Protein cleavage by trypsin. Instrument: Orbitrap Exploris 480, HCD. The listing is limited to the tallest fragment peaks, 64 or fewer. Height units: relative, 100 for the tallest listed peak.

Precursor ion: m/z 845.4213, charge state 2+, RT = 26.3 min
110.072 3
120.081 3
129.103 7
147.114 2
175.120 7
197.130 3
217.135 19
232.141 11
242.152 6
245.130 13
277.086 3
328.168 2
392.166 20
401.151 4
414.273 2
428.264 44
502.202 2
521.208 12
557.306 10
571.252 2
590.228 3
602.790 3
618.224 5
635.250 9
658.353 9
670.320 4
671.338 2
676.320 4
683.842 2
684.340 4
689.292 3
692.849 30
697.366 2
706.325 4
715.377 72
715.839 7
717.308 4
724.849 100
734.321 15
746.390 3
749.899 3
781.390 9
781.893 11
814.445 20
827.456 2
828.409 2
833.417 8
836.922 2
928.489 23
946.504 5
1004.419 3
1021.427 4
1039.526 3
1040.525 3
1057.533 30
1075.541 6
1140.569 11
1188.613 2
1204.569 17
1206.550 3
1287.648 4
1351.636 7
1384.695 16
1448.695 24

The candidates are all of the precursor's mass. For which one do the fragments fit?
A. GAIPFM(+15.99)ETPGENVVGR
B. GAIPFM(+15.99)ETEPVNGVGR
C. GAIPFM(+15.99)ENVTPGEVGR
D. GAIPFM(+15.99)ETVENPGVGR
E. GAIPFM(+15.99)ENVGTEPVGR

E

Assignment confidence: 99%
Explained peaks: 120.081 (immonium F), 175.120 (y(1)+), 197.130 (internal-PV), 217.135 (internal-PF-CO), 232.141 (y(2)+), 242.152 (b(3)+), 245.130 (internal-PF), 277.086 (internal-M(+15.99)E), 392.166 (internal-PFM(+15.99)), 428.264 (y(4)+), 521.208 (internal-PFM(+15.99)E), 557.306 (y(5)+), 602.790 (y(11)++), 635.250 (internal-PFM(+15.99)EN), 658.353 (y(6)+), 676.320 (y(12)++), 692.849 (y(13)-CH4SO++), 697.366 (y(7)-H2O+), 715.377 (y(7)+), 715.839 (y(13)-H2O++), 724.849 (y(13)++), 734.321 (internal-PFM(+15.99)ENV), 781.390 (y(14)++), 781.893 (y(14)++ M+1), 814.445 (y(8)+), 928.489 (y(9)+), 1039.526 (y(10)-H2O+), 1040.525 (y(10)-H2O+ M+1), 1057.533 (y(10)+), 1140.569 (y(11)-CH4SO+), 1204.569 (y(11)+), 1351.636 (y(12)+), 1384.695 (y(13)-CH4SO+), 1448.695 (y(13)+)